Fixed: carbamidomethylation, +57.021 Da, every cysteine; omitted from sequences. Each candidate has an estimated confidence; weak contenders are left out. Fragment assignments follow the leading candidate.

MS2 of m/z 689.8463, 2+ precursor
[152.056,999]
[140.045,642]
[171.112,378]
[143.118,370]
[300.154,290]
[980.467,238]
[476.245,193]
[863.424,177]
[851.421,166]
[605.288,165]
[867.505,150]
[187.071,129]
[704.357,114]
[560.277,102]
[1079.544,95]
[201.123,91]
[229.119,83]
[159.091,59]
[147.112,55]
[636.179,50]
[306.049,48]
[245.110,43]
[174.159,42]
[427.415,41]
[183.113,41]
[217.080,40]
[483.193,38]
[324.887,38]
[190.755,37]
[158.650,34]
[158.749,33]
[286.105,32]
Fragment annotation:
m/z 171.112: b2
m/z 143.118: a2
m/z 300.154: b3
m/z 980.467: y9
m/z 476.245: y5
m/z 851.421: y8
m/z 605.288: y6
m/z 187.071: int. EG
m/z 704.357: y7
m/z 1079.544: y10
m/z 201.123: int. VE-CO
m/z 229.119: int. VE
m/z 147.112: y1
Ranking: {"AVEVEFVEGSANK": 0.99}
Modifications: none
Formula: C60H95N15O22
Theoretical neutral mass: 1377.6776 Da
Mass error: +0.3 ppm
Explained intensity: 47%
Cleavages seen: 8 of 12
Taxon: Caenorhabditis elegans
Measured neutral mass: 1377.678 Da

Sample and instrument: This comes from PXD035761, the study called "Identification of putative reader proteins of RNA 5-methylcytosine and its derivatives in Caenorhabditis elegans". Organism: Caenorhabditis elegans. Conditions of this sample: material: whole worm lysate, RNA bait pulldown; time: gravid adult; medium: NGM plates with E. coli HB101. For digestion, trypsin was used. The experiment used Q Exactive as its mass spectrometer. Note that fragments of known charge are reported as if singly charged.